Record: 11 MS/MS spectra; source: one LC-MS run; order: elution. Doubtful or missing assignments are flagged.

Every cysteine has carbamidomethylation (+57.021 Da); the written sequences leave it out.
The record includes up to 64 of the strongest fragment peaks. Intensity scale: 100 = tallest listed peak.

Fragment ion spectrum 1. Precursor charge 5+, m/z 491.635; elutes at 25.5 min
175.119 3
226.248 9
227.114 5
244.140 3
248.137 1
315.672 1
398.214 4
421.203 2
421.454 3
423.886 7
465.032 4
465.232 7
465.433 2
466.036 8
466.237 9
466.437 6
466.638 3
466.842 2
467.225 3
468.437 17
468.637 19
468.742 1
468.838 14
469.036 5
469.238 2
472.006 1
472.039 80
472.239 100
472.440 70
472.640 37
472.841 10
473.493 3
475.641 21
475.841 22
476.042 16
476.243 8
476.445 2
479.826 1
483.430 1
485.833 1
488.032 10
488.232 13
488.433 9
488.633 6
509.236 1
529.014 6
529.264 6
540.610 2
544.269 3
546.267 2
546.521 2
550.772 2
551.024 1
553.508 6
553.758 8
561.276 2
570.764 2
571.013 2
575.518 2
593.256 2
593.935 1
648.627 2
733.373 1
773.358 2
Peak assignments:
ion	m/z
y1 +R	175.12
y3 +YE	467.23
y10++	593.26
y13+++ +PSR	509.24
b2 +SR	244.14
b4 +PG	398.21
b5++ +P	248.14
b7 +YD	773.36
b8++ +R	465.23
b11+++ +PSR	423.89
y10-H3PO4++	544.27
b2-NH3	227.11
p-H3PO4^5	472.04
p-H2O^5	488.03
p-NH3^5	488.23
p-H3PO4^5 isotope	472.24
p-H3PO4^5 2nd isotope	472.44
p-H3PO4^5 3rd isotope	472.64
p-NH3^5 isotope	488.43
p-NH3^5 2nd isotope	488.63
Peptide: SRPGPYDRPSRPGGRPSS[Phospho]YER [about even]; else SRPGPYDRPSRPGGRPS[Phospho]SYER [less likely]

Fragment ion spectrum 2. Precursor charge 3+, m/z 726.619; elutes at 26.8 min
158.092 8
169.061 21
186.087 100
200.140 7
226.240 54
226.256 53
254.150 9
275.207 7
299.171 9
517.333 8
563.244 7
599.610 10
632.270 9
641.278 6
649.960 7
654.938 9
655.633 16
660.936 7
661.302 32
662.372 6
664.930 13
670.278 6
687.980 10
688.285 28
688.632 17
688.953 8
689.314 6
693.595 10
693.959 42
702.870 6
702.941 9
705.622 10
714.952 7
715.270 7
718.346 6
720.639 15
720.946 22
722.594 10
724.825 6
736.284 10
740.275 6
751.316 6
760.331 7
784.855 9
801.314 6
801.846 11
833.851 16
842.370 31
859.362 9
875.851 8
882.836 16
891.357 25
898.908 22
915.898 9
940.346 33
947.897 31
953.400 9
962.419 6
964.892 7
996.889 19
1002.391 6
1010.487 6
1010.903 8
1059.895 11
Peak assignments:
ion	m/z
y2 +KK	275.21
y4 +EI	517.33
y13++	882.84
y14++ +D	940.35
y15++ +L	996.89
y15+++	664.93
y16+++ +N	702.94
b2 +AN	186.09
b3 +L	299.17
y9-H3PO4++	563.24
y11-NH3++	736.28
y12-H3PO4++	760.33
y13-H3PO4++	833.85
y14-H3PO4++	891.36
y15-H3PO4++	947.90
y15-CH4SO++	964.89
b2-NH3	169.06
b7-NH3	801.31
a2	158.09
p-H3PO4+++	693.96
p-NH3+++	720.95
Peptide: ANLDM[Oxidation]EQHS[Phospho]S[Phospho]ENEEIKK [highly likely]

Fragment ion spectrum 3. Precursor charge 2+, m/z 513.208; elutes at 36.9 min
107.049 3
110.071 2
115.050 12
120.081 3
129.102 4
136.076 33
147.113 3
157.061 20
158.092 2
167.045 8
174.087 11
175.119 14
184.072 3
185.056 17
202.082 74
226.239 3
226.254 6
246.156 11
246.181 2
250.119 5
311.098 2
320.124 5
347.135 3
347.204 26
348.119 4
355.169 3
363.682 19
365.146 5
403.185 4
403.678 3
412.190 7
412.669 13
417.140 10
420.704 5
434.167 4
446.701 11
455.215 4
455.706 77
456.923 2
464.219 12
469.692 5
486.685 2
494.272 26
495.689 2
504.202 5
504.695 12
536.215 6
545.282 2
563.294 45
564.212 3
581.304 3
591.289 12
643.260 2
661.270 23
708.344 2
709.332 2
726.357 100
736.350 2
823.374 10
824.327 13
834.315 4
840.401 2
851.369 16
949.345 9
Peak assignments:
ion	m/z
y1 +R	175.12
y2 +A	246.16
y3 +T	347.20
y4 +F	494.27
y5 +S[Phospho]	661.27
y6 +Y	824.33
y6++	412.67
y7++ +N	469.69
b2 +SN	202.08
b3 +Y	365.15
y1-NH3	158.09
y5-H3PO4	563.29
y5-H2O	643.26
y6-H3PO4	726.36
y6-H3PO4++	363.68
y7-H3PO4	840.40
y7-H3PO4++	420.70
b2-H2O	184.07
b2-NH3	185.06
b3-H2O	347.14
b3-NH3	348.12
b4-H3PO4	434.17
a2	174.09
p-H3PO4++	464.22
p-H2O++	504.20
p-NH3++	504.70
imm F	120.08
imm Y	136.08
Peptide: SNYS[Phospho]FTAR [almost certain]

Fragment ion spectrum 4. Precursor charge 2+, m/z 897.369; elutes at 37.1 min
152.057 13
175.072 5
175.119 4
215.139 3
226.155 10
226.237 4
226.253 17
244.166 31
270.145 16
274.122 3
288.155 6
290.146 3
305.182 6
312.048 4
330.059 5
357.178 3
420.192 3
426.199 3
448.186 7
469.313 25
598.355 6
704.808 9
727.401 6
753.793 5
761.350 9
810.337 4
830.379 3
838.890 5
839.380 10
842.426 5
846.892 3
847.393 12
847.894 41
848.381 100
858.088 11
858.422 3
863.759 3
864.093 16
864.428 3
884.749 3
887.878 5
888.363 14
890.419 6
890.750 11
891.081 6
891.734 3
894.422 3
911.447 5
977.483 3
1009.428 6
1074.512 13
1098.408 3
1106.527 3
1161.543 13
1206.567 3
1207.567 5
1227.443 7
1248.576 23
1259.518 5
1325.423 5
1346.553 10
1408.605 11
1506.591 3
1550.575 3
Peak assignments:
ion	m/z
y2 +PK	244.17
y4 +PK	469.31
y5 +E	598.36
y6 +E	727.40
y7 +D	842.43
y8 +S[Phospho]	1009.43
y10 +SY	1259.52
y11 +S	1346.55
y12 +C	1506.59
y12++	753.79
y13++ +L	810.34
b2 +SS	175.07
b3 +L	288.16
b4 +C	448.19
b11	1325.42
b13 +PK	1550.58
y2-H2O	226.16
y8-H3PO4	911.45
y9-H3PO4	1074.51
y10-H3PO4	1161.54
y11-H3PO4	1248.58
y12-H3PO4	1408.61
y12-H3PO4++	704.81
y13-H3PO4++	761.35
b3-H2O	270.15
b10-H3PO4	1098.41
b11-H3PO4	1227.44
a4	420.19
p-H3PO4++	848.38
p-H2O++	888.36
int LC	274.12
Peptide: SSLCSSYS[Phospho]DEEPKPK [almost certain]

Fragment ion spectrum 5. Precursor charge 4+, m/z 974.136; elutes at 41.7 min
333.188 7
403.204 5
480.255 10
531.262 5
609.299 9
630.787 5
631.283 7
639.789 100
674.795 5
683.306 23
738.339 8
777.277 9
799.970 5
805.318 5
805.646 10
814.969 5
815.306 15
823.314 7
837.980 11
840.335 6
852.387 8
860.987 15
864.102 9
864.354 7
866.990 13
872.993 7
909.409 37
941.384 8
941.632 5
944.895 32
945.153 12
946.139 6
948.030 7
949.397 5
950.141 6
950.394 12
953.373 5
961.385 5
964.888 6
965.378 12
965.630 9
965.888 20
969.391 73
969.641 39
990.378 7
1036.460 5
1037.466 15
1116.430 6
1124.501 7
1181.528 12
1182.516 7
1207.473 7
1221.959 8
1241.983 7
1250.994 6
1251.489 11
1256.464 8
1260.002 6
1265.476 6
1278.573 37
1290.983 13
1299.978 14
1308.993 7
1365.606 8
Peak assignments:
ion	m/z
y3 +GTR	333.19
y4 +F	480.26
y5 +E	609.30
y6 +E	738.34
y7 +N	852.39
y8 +G	909.41
y9 +Q	1037.47
y10 +S	1124.50
y11 +G	1181.53
y12 +P	1278.57
y12++	639.79
y13 +S	1365.61
y13++	683.31
y12-H2O++	630.79
y12-NH3++	631.28
y13-NH3++	674.80
b23-NH3++	1256.46
b24-NH3++	1299.98
p-H2O++++	969.64
Peptide: GFNGHGHDEHGS[Phospho]QDERDSDGNLSSPGSQGNEEFGTR [about even]; else GFNGHGHDEHGSQDERDS[Phospho]DGNLSSPGSQGNEEFGTR [less likely]; else GFNGHGHDEHGSQDERDSDGNLS[Phospho]SPGSQGNEEFGTR [less likely]

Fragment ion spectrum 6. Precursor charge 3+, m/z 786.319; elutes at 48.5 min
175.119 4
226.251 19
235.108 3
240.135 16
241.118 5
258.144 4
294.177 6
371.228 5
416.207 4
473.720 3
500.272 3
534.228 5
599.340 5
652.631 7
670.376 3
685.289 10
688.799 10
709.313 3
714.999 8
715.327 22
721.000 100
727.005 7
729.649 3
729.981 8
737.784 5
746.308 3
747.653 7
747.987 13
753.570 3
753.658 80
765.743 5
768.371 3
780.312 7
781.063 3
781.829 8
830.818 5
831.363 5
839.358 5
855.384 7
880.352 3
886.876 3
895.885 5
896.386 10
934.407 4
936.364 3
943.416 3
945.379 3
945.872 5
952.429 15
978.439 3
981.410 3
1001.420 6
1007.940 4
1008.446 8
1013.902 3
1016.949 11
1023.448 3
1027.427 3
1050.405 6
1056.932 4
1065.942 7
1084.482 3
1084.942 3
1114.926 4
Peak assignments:
ion	m/z
y2 +FK	294.18
y6++	416.21
y7++ +D	473.72
y16++	1050.41
y17++ +E	1114.93
b2 +KE	258.14
b3 +I	371.23
b4 +E	500.27
b5 +V	599.34
b6 +A	670.38
y11-H3PO4++	737.78
y13-H3PO4++	830.82
y14-H3PO4++	880.35
y16-H3PO4++	1001.42
y17-H3PO4++	1065.94
b2-H2O	240.14
b2-NH3	241.12
b7-NH3	768.37
b17-H3PO4++	1056.93
p-H3PO4+++	753.66
p-H2O+++	780.31
Peptide: KEIEVADYES[Phospho]S[Phospho]DEDRHFK [less likely]; else KEIEVADY[Phospho]ESS[Phospho]DEDRHFK [less likely]; else KEIEVADY[Phospho]ES[Phospho]SDEDRHFK [less likely]

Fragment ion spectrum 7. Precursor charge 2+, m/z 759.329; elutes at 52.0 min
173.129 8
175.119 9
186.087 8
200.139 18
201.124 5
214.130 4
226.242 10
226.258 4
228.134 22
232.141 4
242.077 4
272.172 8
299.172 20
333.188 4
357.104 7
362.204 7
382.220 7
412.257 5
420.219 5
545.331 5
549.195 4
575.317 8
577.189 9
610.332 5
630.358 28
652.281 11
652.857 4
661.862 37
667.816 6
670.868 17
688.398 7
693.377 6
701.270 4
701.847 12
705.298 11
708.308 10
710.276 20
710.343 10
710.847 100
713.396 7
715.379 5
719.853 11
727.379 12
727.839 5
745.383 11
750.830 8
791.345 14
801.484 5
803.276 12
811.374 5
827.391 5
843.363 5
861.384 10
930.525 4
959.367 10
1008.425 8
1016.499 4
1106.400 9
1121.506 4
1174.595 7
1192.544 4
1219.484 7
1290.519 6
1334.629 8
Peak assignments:
ion	m/z
y7	803.28
y9 +GV	959.37
y10 +M[Oxidation]	1106.40
y11 +L	1219.48
y12 +A	1290.52
b2 +NL	228.13
b3 +A	299.17
b4 +L	412.26
b7 +M[Oxidation]GV	715.38
y7-H3PO4	705.30
y9-H3PO4	861.38
y10-H3PO4	1008.43
y11-H3PO4	1121.51
y12-H3PO4	1192.54
a2	200.14
p-H3PO4++	710.34
Peptide: NLALM[Oxidation]GVSCGS[Phospho]QGK [about even]; else NLALM[Oxidation]GVS[Phospho]CGSQGK [about even]

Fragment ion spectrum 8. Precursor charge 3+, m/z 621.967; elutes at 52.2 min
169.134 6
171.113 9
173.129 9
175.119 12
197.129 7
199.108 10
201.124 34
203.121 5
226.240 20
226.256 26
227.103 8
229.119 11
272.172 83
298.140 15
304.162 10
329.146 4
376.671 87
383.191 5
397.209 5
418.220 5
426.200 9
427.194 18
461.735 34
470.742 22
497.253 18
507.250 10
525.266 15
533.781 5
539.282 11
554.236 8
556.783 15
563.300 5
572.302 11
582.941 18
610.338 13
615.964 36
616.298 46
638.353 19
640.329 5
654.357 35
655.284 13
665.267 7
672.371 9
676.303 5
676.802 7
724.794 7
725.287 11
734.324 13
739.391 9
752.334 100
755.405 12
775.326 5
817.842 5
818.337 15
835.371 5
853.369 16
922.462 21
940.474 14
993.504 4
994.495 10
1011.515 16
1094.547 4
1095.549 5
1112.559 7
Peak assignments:
ion	m/z
y1 +R	175.12
y2 +P	272.17
y4 +TT[Phospho]	554.24
y5 +T	655.28
y6 +P	752.33
y6++	376.67
y7++ +T	427.19
b2 +VP	197.13
b4 +EA	397.21
b5 +Q	525.27
b6 +I	638.35
b7 +T	739.39
b9 +NS	940.47
b10 +A	1011.52
b11 +T	1112.56
y6-H3PO4	654.36
y6-H2O	734.32
y7-H3PO4	755.41
y7-H2O	835.37
b9-H2O	922.46
b10-H2O	993.50
b10-NH3	994.50
b11-H2O	1094.55
a2	169.13
p-H2O+++	615.96
p-NH3+++	616.30
int TP-CO	171.11
int TP	199.11
int PE	227.10
int PEA	298.14
int EAQ	329.15
int PEAQ	426.20
int PEAQI	539.28
int PEAQIT	640.33
b11-H2O isotope	1095.55
Peptide: VPEAQITNSATPTTT[Phospho]PR [highly likely]; else VPEAQITNSATPTT[Phospho]TPR [less likely]

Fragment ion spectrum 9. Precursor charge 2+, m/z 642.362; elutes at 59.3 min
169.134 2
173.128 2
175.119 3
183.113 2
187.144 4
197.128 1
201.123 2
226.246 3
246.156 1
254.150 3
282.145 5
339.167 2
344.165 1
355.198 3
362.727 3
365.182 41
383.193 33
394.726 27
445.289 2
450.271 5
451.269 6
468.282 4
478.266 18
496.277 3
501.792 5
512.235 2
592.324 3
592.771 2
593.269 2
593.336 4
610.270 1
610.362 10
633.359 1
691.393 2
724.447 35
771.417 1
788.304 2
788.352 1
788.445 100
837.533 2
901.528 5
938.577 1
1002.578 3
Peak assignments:
ion	m/z
y1 +R	175.12
y2 +A	246.16
y4 +AK	445.29
y5 +M[Oxidation]	592.32
y6 +V	691.39
y7 +P	788.45
y7++	394.73
y8 +I	901.53
y8++	451.27
y9 +T	1002.58
y9++	501.79
b3 +[Gln->pyro-Glu]-QAV	282.15
b4 +T	383.19
b5 +I	496.28
y7-CH4SO	724.45
y7-NH3	771.42
y7-CH4SO++	362.73
y8-CH4SO	837.53
y9-CH4SO	938.58
b4-H2O	365.18
b5-H2O	478.27
a3	254.15
a4	355.20
a5	468.28
p-CH4SO++	610.36
p-H2O++	633.36
int PV-CO	169.13
int VT-CO	173.13
int VT-H2O	183.11
int PV	197.13
int VT	201.12
int PVM[Oxidation]	344.17
Peptide: [Gln->pyro-Glu]-QAVTIPVM[Oxidation]AKAR [almost certain]

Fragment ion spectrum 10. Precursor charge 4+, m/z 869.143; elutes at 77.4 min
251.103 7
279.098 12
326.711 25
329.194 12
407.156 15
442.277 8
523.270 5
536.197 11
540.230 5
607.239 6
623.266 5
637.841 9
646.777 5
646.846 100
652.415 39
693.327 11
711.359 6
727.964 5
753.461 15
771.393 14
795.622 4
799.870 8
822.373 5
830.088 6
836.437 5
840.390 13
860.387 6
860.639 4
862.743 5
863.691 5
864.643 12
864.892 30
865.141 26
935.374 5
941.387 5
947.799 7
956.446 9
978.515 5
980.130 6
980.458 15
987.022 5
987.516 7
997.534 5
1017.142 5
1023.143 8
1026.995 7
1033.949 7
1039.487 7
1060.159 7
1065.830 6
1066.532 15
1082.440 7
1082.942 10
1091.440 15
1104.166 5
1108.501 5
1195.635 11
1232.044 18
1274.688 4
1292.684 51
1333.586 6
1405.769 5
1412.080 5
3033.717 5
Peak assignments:
ion	m/z
y3 +GPR	329.19
y4 +L	442.28
y6 +PL	652.42
y6++	326.71
y7 +T	753.46
y9 +ED	997.53
y11 +PT	1195.64
y12 +P	1292.68
y12++	646.85
y13 +L	1405.77
y21++	1066.53
y21+++	711.36
y28+++	956.45
y29+++ +A	980.13
y30+++ +E	1023.14
y31+++ +Q	1065.83
y32+++ +D	1104.17
b2 +YD	279.10
b3 +Q	407.16
b4 +E	536.20
b5 +A	607.24
b21++	1091.44
b21+++	727.96
b27+++	941.39
y12-H2O	1274.69
y12-H2O++	637.84
b21-H2O++	1082.44
a2	251.10
p-H2O++++	864.64
p-NH3++++	864.89
int PPTED	540.23
p-NH3++++ isotope	865.14
y29+++ isotope	980.46
b21-H2O++ isotope	1082.94
Peptide: YDQEAGSSSHS[Phospho]LPSGSSSHSLPPTEDTPLLGPR [less likely]; else YDQEAGSS[Phospho]SHSLPSGSSSHSLPPTEDTPLLGPR [less likely]; else YDQEAGSSS[Phospho]HSLPSGSSSHSLPPTEDTPLLGPR [less likely]; else YDQEAGS[Phospho]SSHSLPSGSSSHSLPPTEDTPLLGPR [less likely]

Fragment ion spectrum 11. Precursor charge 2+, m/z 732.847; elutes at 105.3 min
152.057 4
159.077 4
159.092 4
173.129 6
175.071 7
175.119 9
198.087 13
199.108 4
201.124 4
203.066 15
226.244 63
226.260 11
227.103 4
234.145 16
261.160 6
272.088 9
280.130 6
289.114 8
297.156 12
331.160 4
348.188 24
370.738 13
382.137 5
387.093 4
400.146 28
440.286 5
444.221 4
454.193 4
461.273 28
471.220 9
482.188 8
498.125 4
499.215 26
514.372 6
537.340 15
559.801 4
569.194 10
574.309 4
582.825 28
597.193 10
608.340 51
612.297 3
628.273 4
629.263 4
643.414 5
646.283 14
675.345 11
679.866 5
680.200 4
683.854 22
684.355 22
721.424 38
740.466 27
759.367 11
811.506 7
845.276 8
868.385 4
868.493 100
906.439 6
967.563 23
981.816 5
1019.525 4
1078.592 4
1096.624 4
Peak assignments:
ion	m/z
y2 +SK	234.15
y3 +N	348.19
y4 +L	461.27
y5 +F	608.34
y6 +L	721.42
y7 +F	868.49
y8 +V	967.56
b2 +SD	203.07
b4 +S[Phospho]Q	498.13
b5 +V	597.19
y3-NH3	331.16
y9-NH3	1078.59
y10-H3PO4++	582.83
b3-H3PO4	272.09
b4-H3PO4	400.15
b5-H3PO4	499.22
b6-H3PO4	646.28
b7-H3PO4	759.37
b8-H3PO4	906.44
b9-H3PO4	1019.53
a2	175.07
a5	569.19
p-H3PO4++	683.85
int FL	261.16
p-H3PO4++ isotope	684.36
Peptide: SDS[Phospho]QVFLFLNSK [highly likely]

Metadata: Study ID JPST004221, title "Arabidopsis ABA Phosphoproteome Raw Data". Organism: Arabidopsis thaliana. Recorded for this sample: strain: Col-0; genotype: wild type; material: shoot; treatment: abscisic acid (ABA); dose: 50 µM; time: 90 min; extract: phosphopeptide enrichment (HAMMOC). Digest: trypsin. Instrument = Q Exactive; fragmentation = HCD.